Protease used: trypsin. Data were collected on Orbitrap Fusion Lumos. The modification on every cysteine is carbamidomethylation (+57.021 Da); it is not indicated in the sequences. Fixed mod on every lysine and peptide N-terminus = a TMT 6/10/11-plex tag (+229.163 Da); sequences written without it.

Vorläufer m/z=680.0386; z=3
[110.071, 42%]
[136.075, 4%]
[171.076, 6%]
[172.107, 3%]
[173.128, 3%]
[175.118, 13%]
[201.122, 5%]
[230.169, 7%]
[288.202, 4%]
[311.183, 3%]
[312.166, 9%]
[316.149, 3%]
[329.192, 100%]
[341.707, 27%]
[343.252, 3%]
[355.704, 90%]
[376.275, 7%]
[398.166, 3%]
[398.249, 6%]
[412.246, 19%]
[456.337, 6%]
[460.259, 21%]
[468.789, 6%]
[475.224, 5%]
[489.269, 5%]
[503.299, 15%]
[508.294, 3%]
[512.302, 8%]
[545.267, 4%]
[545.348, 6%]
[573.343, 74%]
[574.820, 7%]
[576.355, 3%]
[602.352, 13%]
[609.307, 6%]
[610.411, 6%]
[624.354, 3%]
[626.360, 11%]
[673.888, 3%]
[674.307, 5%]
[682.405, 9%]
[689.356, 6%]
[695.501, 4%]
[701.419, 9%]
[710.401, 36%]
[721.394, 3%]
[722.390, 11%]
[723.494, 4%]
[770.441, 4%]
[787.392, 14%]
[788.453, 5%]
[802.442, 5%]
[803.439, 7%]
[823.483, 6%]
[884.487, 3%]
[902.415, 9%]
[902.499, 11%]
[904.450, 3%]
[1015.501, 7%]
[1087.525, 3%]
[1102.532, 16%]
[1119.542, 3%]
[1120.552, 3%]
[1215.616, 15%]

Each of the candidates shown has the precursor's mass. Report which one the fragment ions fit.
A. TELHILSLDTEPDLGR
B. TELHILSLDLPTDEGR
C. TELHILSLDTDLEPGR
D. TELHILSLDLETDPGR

D, namely TELHILSLDLETDPGR. The matched b and y ions number 15 for A, 16 for B, 16 for C and 18 for D.

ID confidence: very high, 99%
Peak annotations: 110.071 = immonium H, 173.128 = internal LS-CO, 175.118 = y1, 201.122 = internal LS, 230.169 = cleaved tag, 311.183 = y3-H2O, 312.166 = y3-NH3, 316.149 = internal SLD, 329.192 = y3, 355.704 = b4 2+, 412.246 = b5 2+, 460.259 = b2, 468.789 = b6 2+, 503.299 = b7-H2O 2+, 512.302 = b7 2+, 545.267 = y5, 545.348 = a3, 573.343 = b3, 626.360 = b9 2+, 674.307 = y6, 682.405 = a4, 710.401 = b4, 787.392 = y7, 823.483 = b5, 902.415 = y8, 1015.501 = y9, 1102.532 = y10, 1215.616 = y11